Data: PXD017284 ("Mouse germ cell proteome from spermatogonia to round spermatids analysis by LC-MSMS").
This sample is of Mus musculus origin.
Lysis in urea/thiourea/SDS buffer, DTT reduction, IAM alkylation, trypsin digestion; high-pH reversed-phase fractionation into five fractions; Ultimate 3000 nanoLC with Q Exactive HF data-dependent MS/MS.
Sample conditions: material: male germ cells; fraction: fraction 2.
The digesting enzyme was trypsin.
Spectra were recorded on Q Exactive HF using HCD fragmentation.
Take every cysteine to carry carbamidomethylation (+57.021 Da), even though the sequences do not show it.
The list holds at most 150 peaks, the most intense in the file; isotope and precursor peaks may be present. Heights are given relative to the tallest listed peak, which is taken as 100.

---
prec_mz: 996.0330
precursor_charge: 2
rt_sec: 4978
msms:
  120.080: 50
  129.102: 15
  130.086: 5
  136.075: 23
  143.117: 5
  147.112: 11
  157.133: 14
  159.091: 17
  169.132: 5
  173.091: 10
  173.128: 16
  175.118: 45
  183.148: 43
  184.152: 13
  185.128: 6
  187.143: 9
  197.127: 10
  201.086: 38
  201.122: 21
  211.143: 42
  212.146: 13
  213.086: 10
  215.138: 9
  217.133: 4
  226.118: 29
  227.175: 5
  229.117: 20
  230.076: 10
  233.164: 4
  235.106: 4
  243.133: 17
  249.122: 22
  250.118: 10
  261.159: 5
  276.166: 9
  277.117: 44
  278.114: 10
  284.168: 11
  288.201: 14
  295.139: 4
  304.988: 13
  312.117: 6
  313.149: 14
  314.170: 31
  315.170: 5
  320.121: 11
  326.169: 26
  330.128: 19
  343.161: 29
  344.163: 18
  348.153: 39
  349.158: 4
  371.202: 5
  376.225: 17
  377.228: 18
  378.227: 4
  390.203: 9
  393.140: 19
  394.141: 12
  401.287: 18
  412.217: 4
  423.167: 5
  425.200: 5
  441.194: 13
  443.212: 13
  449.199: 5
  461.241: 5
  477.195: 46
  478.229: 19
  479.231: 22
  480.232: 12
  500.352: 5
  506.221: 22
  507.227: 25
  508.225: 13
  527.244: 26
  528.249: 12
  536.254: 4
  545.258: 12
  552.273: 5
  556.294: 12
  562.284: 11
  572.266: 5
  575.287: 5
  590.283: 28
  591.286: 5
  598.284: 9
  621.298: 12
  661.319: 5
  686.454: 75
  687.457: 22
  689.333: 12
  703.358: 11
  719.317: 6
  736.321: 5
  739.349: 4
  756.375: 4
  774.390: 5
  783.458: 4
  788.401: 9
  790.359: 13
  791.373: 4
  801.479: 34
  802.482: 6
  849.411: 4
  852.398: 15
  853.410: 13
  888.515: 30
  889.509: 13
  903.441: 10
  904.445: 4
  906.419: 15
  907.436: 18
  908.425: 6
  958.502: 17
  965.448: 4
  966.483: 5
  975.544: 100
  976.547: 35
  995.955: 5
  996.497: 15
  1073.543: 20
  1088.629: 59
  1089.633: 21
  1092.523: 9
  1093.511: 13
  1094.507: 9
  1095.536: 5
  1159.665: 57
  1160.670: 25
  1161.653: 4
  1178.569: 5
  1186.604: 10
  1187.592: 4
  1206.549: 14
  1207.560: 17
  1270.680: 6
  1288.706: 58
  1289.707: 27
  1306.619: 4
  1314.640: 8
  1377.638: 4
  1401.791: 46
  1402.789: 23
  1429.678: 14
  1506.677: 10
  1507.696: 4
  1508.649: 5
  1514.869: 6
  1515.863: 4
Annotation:
  120.080 Imm-F
  157.133 internal-AI-CO
  173.091 internal-EA-CO
  173.128 internal-IS-CO
  175.118 y1
  185.128 internal-AI
  201.086 internal-EA
  201.122 internal-IS
  215.138 internal-EI-CO
  227.175 internal-IL
  243.133 internal-EI
  249.122 a2
  277.117 b2
  288.201 y2
  312.117 internal-EAE-H2O
  314.170 internal-AEI
  330.128 internal-EAE
  348.153 b3
  349.158 b3 M+1
  401.287 y3
  443.212 internal-EAEI
  449.199 a4
  477.195 b4
  500.352 y4
  562.284 a5
  572.266 b5-H2O
  590.283 b5
  591.286 b5 M+1
  686.454 y6
  687.457 y6 M+1
  703.358 b6
  801.479 y7
  802.482 y7 M+1
  888.515 y8
  903.441 b8
  904.445 b8 M+1
  975.544 y9
  976.547 y9 M+1
  1088.629 y10
  1089.633 y10 M+1
  1159.665 y11
  1160.670 y11 M+1
  1270.680 y12-H2O
  1288.706 y12
  1289.707 y12 M+1
  1401.791 y13
  1402.789 y13 M+1
  1514.869 y14
  1515.863 y14 M+1
Candidate: FEAEILEAISSN[+0.9840]SVVIIR
Reliability: 99%
Also possible: none
Mods: deamidation on N12
Intensity explained: 51%
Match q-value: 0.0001
Protein's organism: Mus musculus
Precursor neutral mass: 1990.051 Da
Order taken from the database: F1-E2, S13-V14